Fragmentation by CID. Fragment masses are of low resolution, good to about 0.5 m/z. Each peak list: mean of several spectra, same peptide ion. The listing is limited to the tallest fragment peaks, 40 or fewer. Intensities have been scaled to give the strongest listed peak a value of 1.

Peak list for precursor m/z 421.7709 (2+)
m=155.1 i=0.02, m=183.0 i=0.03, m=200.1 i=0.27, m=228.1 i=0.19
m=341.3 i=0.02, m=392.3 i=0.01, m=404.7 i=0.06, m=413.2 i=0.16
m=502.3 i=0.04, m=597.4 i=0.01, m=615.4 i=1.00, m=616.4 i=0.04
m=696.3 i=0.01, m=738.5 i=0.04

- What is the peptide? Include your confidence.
  #1 NILEIIK - probable

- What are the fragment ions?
  615.4  y5
200.1  a2
228.1  b2
616.4  y5 iso1
502.3  y4
597.4  y5-18

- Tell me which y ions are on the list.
  y4 and y5.